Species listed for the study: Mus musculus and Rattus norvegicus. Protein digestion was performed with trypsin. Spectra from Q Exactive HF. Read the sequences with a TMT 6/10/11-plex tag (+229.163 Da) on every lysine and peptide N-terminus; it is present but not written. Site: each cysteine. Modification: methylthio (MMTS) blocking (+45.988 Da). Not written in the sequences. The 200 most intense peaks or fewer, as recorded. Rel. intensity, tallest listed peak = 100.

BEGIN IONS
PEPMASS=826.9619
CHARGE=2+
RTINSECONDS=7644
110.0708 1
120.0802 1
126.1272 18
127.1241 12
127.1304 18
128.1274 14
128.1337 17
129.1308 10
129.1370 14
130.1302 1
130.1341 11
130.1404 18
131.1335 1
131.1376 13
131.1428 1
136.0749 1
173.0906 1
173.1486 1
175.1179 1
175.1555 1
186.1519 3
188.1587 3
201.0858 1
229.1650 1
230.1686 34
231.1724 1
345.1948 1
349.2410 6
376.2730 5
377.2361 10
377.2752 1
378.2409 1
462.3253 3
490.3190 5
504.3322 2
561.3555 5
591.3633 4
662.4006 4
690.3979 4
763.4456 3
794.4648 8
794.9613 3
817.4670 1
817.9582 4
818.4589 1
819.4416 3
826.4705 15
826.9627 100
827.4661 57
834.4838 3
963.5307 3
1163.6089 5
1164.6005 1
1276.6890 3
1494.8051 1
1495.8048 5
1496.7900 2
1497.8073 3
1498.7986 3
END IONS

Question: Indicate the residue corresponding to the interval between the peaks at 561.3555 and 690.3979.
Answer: Measured gap 129.0424 versus residue mass 129.0426: a match to glutamate (E).

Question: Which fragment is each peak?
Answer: y1 = 376.2730; y3 = 504.3322; y4 = 591.3633; y5 = 662.4006; y6 = 763.4456; y7 = 834.4838; y8 = 963.5307; y10 = 1163.6089; y11 = 1276.6890; b1 = 377.2361; b2 = 490.3190; b3 = 561.3555; b4 = 690.3979; b5 = 819.4416; a1 = 349.2410; a2 = 462.3253; precursor-H2O²⁺ = 817.9582; precursor²⁺ = 826.9627; internal AT = 173.0906; internal AE = 201.0858; F immonium = 120.0802; intact tag = 230.1686; reporter = 126.1272; reporter = 127.1241; reporter = 127.1304; reporter = 128.1274; reporter = 128.1337; reporter = 129.1308; reporter = 129.1370; reporter = 130.1302; reporter = 130.1341; reporter = 130.1404; reporter = 131.1335; reporter = 131.1376; reporter = 131.1428; intact tag isotope = 231.1724; y1 isotope = 377.2752; b1 isotope = 378.2409; precursor-H2O²⁺ isotope = 818.4589; precursor²⁺ isotope = 827.4661

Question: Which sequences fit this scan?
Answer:
1) FIAEEATASGAK	confident, 99%

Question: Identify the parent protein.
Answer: Inositol monophosphatase 2 (Impa2, Q91UZ5, Mus musculus), residues 80 to 91 (shared; other genes: 1).

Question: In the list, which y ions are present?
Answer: y1, y3, y4, y5, y6, y7, y8, y10 and y11.